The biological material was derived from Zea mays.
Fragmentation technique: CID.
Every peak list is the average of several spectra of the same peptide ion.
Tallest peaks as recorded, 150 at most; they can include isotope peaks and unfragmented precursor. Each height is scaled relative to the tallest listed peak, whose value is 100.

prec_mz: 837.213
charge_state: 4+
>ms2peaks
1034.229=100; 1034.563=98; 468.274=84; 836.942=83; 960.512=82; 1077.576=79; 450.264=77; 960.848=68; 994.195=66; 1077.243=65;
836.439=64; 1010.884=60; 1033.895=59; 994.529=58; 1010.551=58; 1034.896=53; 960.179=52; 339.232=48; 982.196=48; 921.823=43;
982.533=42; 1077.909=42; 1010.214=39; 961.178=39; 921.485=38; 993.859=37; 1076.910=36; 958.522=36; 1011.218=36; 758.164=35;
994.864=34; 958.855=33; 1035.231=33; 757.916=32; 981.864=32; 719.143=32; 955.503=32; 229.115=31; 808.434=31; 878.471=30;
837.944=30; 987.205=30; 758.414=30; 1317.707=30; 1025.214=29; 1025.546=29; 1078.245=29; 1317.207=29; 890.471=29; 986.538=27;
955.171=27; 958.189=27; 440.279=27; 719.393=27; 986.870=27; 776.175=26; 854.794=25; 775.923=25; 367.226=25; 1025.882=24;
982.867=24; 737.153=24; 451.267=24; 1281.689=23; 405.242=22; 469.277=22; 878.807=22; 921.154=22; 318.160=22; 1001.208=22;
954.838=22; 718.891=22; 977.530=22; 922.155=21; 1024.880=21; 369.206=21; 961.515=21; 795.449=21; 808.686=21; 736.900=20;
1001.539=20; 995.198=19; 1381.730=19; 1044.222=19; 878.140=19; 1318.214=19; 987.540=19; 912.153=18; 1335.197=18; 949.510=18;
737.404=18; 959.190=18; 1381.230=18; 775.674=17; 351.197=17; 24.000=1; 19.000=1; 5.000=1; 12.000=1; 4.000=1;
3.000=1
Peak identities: y3 +AEV 318.160, y8 795.449, y26+++ 960.179, y27+++ +T 993.859, b4 367.226, b5 +T 468.274, b27+++ 986.538, b28+++ +A 1010.214, b29+++ +A 1033.895, b30+++ +E 1076.910, y2-H2O 229.115, b5-H2O 450.264, a4 339.232, a5 440.279, int(GPIT) 369.206, int(VTIH) 451.267, b5 isotope 469.277, y26+++ isotope 960.512, y26+++ 2nd isotope 960.848, y26+++ 3rd isotope 961.178, b27+++ isotope 986.870, b27+++ 2nd isotope 987.205, b27+++ 3rd isotope 987.540, y27+++ isotope 994.195, y27+++ 2nd isotope 994.529, y27+++ 3rd isotope 994.864, b28+++ isotope 1010.551, b28+++ 2nd isotope 1010.884, b28+++ 3rd isotope 1011.218, b29+++ isotope 1034.229, b29+++ 2nd isotope 1034.563, b29+++ 3rd isotope 1034.896, b30+++ isotope 1077.243, b30+++ 2nd isotope 1077.576, b30+++ 3rd isotope 1077.909
Likeliest peptide: VGPITPLPDLVTIHTPKEEDELRPPVLAAEV
Est. probability: 90%
Formula: C152H249N37O47; Backbone bonds with an ion: 7 of 30